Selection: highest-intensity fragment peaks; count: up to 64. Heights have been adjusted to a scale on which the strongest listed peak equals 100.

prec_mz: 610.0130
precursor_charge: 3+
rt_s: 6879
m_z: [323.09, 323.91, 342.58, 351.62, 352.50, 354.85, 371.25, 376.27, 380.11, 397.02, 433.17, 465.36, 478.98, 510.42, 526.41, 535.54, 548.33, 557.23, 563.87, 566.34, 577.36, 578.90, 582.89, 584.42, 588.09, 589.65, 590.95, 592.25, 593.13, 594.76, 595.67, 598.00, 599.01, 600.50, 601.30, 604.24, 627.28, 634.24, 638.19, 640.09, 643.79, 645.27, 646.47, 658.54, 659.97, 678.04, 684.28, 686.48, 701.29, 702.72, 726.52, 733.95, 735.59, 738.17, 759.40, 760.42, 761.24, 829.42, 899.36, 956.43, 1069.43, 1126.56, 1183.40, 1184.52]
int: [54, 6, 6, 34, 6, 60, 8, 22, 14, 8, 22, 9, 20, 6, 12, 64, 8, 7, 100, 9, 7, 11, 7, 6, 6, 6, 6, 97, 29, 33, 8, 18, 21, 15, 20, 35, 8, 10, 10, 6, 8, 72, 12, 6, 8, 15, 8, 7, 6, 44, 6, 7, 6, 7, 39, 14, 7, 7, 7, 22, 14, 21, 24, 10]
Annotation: {"y1 +K[TMT6plex]": 376.27, "y2 +G": 433.17, "y3 +D": 548.33, "y4 +P": 645.27, "y4^2": 323.09, "y5^2 +G": 351.62, "y6 +G": 759.40, "y6^2": 380.11, "y8^2 +GL": 465.36, "y12^2": 658.54, "b7": 899.36, "b8 +G": 956.43, "b8^2": 478.98, "b9 +L": 1069.43, "b9^2": 535.54, "b10 +G": 1126.56, "b10^2": 563.87, "b11 +G": 1183.40, "b11^2": 592.25, "y4-H2O": 627.28, "y5-H2O": 684.28, "b9-H2O^2": 526.41, "precursor-H2O^3": 604.24, "y6 isotope": 760.42, "b11 isotope": 1184.52}
Best candidate: [TMT6plex]-LGIEDAAGLGGPDGK[TMT6plex]
Confidence: 0.99
Modified residues: a TMT 6/10/11-plex tag on the N-terminus and a TMT 6/10/11-plex tag on K15
Elemental formula: C74[13C]8H136N18[15N]2O26
Intensity explained: 61%
Cleavages seen: 9 of 14
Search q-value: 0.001
Measured neutral mass: 1827.017 Da
Order not fixed by the main ion series: L1-I3, E4-A7

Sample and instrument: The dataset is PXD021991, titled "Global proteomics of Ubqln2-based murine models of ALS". Species listed for the study: Homo sapiens and Mus musculus. Sample conditions: material: hippocampus; tmt channels: Ubqln2 knockout and wild type littermates mixed; method: TMT10-plex SPS-MS3, Orbitrap Fusion; fraction: 4. For digestion, trypsin was used. Fragmented using CID. Fragment masses are of low resolution, good to about 0.5 m/z.